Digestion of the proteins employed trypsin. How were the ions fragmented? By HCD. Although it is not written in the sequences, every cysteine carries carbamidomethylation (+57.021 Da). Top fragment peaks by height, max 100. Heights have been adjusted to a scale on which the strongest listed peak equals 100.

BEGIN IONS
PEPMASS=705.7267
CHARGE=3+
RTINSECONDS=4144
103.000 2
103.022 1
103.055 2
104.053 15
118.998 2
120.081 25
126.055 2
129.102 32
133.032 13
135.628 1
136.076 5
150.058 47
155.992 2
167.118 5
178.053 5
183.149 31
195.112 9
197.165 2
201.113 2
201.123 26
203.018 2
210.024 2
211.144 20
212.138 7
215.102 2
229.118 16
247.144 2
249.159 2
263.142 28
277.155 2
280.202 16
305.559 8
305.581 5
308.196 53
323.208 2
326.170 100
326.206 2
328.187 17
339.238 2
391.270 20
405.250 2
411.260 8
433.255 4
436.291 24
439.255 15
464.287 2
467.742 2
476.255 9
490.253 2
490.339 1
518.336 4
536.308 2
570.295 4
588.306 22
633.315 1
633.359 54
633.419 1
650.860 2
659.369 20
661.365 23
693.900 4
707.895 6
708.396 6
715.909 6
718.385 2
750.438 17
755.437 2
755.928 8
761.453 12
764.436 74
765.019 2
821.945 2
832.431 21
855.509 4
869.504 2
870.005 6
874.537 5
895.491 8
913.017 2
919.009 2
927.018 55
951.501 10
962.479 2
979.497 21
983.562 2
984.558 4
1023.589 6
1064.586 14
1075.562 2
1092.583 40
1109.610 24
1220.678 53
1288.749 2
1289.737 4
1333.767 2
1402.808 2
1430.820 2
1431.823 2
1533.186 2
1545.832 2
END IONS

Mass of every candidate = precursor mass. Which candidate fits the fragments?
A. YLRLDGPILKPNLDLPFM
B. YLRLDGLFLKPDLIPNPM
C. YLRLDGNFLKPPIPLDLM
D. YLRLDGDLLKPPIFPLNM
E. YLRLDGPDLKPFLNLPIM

Candidate C.

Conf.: 0.99
Marked peaks: internal PLD at 326.17; b13²⁺ at 764.44; b16²⁺ at 927.02; internal PPIPLD at 633.36; b10 at 1220.68; internal PPI at 308.20; y1 at 150.06; b9 at 1092.58; internal PI-CO at 183.15; y2 at 263.14; internal LD-CO at 201.12; immonium F at 120.08; internal LKPP at 436.29; b5 at 661.37; y5 at 588.31; b7 at 832.43; b8 at 979.50; b11²⁺ at 659.37; internal PI at 211.14; internal LD at 229.12; internal IPLD at 439.26; immonium M at 104.05; a9 at 1064.59; a8 at 951.50; internal PP at 195.11; b13-NH3²⁺ at 755.93; y8 at 895.49; b12²⁺ M+1 at 708.40; y9 at 1023.59; b12²⁺ at 707.90; immonium Y at 136.08; internal PP-CO at 167.12; internal PPIPL at 518.34; b3 at 433.26; y5-H2O at 570.30; b15²⁺ at 869.50; b6 at 718.39; b2 at 277.16; b8-NH3 at 962.48; b17²⁺ at 983.56; internal KPP at 323.21; b13-H2O²⁺ at 755.44; a2 at 249.16; b11-NH3²⁺ at 650.86; internal LKP at 339.24; b9-NH3 at 1075.56; internal PIPLD at 536.31; internal PPIP at 405.25; b8²⁺ at 490.25